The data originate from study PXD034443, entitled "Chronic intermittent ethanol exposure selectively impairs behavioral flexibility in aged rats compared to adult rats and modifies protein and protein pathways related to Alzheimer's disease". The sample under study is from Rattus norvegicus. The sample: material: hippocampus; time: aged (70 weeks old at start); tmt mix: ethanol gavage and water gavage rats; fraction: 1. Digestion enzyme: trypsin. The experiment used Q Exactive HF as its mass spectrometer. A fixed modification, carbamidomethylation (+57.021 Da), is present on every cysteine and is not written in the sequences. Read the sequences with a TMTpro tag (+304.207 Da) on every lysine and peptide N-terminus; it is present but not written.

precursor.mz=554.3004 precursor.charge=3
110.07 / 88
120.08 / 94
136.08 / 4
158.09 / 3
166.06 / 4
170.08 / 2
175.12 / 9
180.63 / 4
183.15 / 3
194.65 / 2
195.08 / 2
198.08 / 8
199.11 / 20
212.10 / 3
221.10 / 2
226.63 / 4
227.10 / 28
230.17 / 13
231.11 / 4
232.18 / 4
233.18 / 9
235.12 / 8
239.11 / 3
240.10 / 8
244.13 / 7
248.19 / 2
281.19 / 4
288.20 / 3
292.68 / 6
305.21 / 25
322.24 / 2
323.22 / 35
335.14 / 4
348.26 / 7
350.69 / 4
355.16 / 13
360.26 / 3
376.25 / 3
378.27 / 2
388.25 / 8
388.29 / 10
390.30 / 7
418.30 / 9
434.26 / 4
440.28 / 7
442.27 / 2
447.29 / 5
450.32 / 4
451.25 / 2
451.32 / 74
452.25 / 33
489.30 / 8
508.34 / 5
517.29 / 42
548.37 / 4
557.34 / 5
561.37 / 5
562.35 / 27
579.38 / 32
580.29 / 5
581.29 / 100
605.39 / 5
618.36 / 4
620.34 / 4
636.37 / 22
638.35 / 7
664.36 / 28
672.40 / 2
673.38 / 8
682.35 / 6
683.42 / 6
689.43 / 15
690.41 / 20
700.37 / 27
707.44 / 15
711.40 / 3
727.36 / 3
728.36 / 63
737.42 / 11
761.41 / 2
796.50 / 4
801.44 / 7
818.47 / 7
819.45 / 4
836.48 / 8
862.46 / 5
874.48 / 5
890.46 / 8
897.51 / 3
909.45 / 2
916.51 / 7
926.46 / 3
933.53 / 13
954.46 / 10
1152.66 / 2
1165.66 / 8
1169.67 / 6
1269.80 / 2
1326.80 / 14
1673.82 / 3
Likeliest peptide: M[+15.9949]EFPEQQK
Certainty: 99%
PTMs: oxidation on M1 | Elemental formula: C61[13C]14H119N13[15N]4O22S | Precursor error: +0.4 ppm | Bonds covered: 7 of 7 | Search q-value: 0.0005 | From protein: Microtubule-associated protein 2 (Map2, P15146) | Location: 159-166 | Residues the ladder does not order: none
Ions assigned: imm(F) = 120.08, internal-PE-CO = 199.11, internal-PE = 227.10, intact tag = 305.21, internal-PEQ = 355.16, y1 = 451.32, b1 = 452.25, b2-CH4SO = 517.29, y2-H2O = 561.37, y2-NH3 = 562.35, y2 = 579.38, b2 = 581.29, b3-CH4SO = 664.36, y3-H2O = 689.43, y3-NH3 = 690.41, a3 = 700.37, y3 = 707.44, b3 = 728.36, y4-H2O = 818.47, y4-NH3 = 819.45, y4 = 836.48, b5-CH4SO = 890.46, y5-NH3 = 916.51, a5 = 926.46, y5 = 933.53, b5 = 954.46